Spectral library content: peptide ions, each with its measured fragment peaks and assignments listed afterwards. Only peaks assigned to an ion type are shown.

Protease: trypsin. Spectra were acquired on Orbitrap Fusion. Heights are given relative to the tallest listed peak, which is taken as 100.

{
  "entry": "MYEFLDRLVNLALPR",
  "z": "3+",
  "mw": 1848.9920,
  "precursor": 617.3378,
  "mz_values": [175.118, 255.144, 267.115, 272.170, 293.111, 295.110, 385.255, 424.153, 456.293, 478.217, 526.339, 569.378, 583.854, 640.395, 683.420, 713.930, 769.445, 778.450, 782.493, 859.981, 1167.583],
  "intensity_values": [3, 6, 57, 6, 5, 15, 4, 10, 16, 3, 11, 8, 14, 20, 18, 64, 13, 100, 4, 44, 3],
  "annotation": ["y1", "y2-NH3", "a2", "y2", "internal YE", "b2", "y3", "b3", "y4", "b7 2+", "y9 2+", "y5", "y10 2+", "y11 2+", "y6", "y12 2+", "y13-H2O 2+", "y13 2+", "y7", "y14 2+", "b9"]
}
Match probability: 99%

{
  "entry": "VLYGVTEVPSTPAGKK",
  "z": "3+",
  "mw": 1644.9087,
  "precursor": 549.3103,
  "mz_values": [136.075, 185.164, 213.159, 221.091, 231.097, 242.150, 320.159, 330.166, 387.188, 393.229, 500.318, 557.808, 601.367, 635.852, 708.374, 717.384, 762.401, 767.439, 773.925, 785.449, 884.515, 1013.555, 1114.607],
  "intensity_values": [10, 42, 20, 6, 8, 25, 4, 5, 4, 23, 13, 6, 4, 10, 4, 34, 6, 4, 6, 100, 14, 7, 11],
  "annotation": ["Imm-Y", "a2", "b2", "internal YG", "internal TE", "y5-NH3 2+", "internal YGV", "internal VTE", "internal GVTE", "y8 2+", "y5", "y11 2+", "y6", "y13 2+", "y14-H2O 2+", "y14 2+", "b7", "y8-H2O", "y15 2+", "y8", "y9", "y10", "y11"]
}
Match probability: 99%

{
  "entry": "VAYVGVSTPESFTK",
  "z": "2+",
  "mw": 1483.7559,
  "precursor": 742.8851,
  "mz_values": [129.102, 136.075, 143.117, 157.097, 171.112, 235.144, 263.139, 286.140, 334.176, 462.273, 482.259, 490.267, 708.357, 809.404, 896.437, 995.507, 1052.526, 1151.592, 1314.663],
  "intensity_values": [16, 55, 9, 8, 14, 22, 7, 6, 53, 6, 6, 15, 34, 16, 59, 18, 100, 23, 6],
  "annotation": ["y1-H2O", "Imm-Y", "a2", "internal VG", "b2", "internal YV-CO", "internal YV", "internal STP", "b3", "a5", "y4", "b5", "y6", "y7", "y8", "y9", "y10", "y11", "y12"]
}
Match probability: 99%

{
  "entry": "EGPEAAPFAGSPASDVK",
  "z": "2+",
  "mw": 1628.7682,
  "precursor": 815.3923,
  "mz_values": [147.112, 227.102, 284.124, 298.140, 355.162, 369.175, 395.157, 466.193, 484.204, 537.227, 555.242, 616.330, 722.359, 722.866, 760.389, 1075.540, 1146.577, 1217.615],
  "intensity_values": [3, 9, 6, 15, 3, 4, 13, 24, 6, 11, 16, 12, 4, 4, 10, 100, 17, 6],
  "annotation": ["y1", "internal PE", "b3", "internal PEA", "internal GPEA", "internal PEAA", "b4-H2O", "b5-H2O", "b5", "b6-H2O", "b6", "y6", "y15 2+", "y15 2+ 13C", "y8", "y11", "y12", "y13"]
}
Match probability: 99%

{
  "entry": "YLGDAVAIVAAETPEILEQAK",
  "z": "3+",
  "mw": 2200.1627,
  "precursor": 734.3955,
  "mz_values": [201.086, 227.101, 249.159, 277.154, 340.187, 355.235, 464.261, 475.249, 514.782, 588.333, 690.347, 701.417, 803.426, 830.462, 902.494, 927.512, 973.532, 1028.559, 1139.596, 1157.603, 1210.620, 1228.638, 1281.667, 1299.678],
  "intensity_values": [7, 8, 36, 15, 7, 6, 39, 10, 7, 17, 17, 18, 31, 13, 21, 100, 10, 30, 8, 19, 7, 16, 11, 11],
  "annotation": ["internal AE", "internal PE", "a2", "b2", "internal PEI", "internal AVAI", "y8 2+", "y4", "y9 2+", "y5", "b7", "y6", "b8", "y7", "b9", "y8", "b10", "y9", "y10-H2O", "y10", "y11-H2O", "y11", "y12-H2O", "y12"]
}
Match probability: 99%